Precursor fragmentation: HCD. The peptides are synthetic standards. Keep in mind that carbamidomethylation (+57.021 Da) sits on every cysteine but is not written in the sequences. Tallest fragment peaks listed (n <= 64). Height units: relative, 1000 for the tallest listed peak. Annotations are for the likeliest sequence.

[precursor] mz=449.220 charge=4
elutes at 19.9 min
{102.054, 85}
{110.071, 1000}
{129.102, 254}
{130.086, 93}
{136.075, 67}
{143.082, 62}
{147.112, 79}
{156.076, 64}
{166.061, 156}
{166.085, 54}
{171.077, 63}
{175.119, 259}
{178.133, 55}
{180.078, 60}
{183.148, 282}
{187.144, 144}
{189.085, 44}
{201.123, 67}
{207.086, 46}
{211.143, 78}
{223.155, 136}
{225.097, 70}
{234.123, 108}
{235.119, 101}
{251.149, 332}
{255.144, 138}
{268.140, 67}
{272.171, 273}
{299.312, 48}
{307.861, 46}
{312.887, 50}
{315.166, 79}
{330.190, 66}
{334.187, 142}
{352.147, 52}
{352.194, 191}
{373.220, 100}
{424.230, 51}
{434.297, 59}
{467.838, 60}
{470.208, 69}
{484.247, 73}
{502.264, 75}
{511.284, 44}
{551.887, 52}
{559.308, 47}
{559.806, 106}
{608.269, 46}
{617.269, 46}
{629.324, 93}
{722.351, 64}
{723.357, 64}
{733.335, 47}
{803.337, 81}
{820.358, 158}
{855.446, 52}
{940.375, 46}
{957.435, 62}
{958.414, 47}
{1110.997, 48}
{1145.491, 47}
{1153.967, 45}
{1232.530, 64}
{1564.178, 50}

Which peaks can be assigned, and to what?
{"110.071": "Imm-H", "251.149": "LH internal", "183.148": "PI-CO internal", "272.171": "y2", "175.119": "y1", "352.194": "b3", "820.358": "y7", "187.144": "a2", "334.187": "b3-H2O", "255.144": "y2-NH3", "223.155": "LH-CO internal", "235.119": "HP internal", "373.220": "y3", "102.054": "Imm-E", "803.337": "y7-NH3", "211.143": "PI internal", "502.264": "y4", "484.247": "y4-H2O", "225.097": "SH internal", "470.208": "y8-H2O^2", "201.123": "IS internal", "1232.530": "y11", "171.077": "ST-H2O internal", "957.435": "y8", "733.335": "y6", "1145.491": "y10", "207.086": "SH-H2O internal", "189.085": "ST internal"}

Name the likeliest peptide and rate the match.
TLHPISTSHSCAETPR (99%)

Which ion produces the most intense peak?
m/z 110.071 is labelled Imm-H, which refers to the immonium ion of histidine.